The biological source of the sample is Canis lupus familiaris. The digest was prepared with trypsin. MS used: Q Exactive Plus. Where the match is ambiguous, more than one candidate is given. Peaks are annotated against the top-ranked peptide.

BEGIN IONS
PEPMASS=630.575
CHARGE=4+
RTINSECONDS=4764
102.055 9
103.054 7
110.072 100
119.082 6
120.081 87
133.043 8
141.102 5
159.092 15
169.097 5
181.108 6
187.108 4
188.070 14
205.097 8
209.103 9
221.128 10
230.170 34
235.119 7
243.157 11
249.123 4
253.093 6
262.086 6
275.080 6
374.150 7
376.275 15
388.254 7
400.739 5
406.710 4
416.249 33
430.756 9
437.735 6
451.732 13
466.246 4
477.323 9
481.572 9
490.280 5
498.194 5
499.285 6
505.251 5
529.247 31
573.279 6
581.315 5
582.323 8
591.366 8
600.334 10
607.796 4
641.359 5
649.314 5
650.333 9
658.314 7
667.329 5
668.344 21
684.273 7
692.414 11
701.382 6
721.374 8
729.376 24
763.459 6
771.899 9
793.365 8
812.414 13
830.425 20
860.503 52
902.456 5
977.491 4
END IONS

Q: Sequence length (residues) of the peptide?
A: 18 residues in total.

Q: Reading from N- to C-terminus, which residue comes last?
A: Lysine (K)

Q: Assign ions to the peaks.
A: 102.055 E immonium, 110.072 H immonium, 120.081 F immonium, 133.043 C(cam) immonium, 141.102 internal-PA-CO, 159.092 W immonium, 169.097 internal-PA, 181.108 internal-AH-CO, 209.103 internal-AH, 221.128 internal-TF-CO, 230.170 intact tag, 235.119 internal-HP, 249.123 internal-TF, 262.086 internal-TC(+57.02), 275.080 internal-C(+57.02)N, 374.150 internal-C(+57.02)NV, 376.275 y1, 388.254 a1, 416.249 b1, 430.756 y6^2, 477.323 y2, 490.280 y7-H2O^2, 499.285 y7^2, 582.323 b3-H2O, 591.366 y3, 600.334 b3, 641.359 y10^2, 692.414 y4, 701.382 a4, 721.374 y11^2, 729.376 b4, 771.899 y12^2, 812.414 b5-H2O, 830.425 b5, 860.503 y6, 977.491 b6

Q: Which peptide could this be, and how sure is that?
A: (+229.16)-WPSETFTC(+57.02)NVAHPATNTK(+229.16)
P(correct): 0.99
Other possibilities: nothing close

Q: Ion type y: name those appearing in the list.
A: y1, y2, y3, y4, y6, y7, y10, y11 and y12.

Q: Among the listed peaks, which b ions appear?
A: b1, b3, b4, b5 and b6.

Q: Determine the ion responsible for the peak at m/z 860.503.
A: Assignment for m/z 860.503: y6, i.e. the last 6 residues (PATNTK), charge 1+.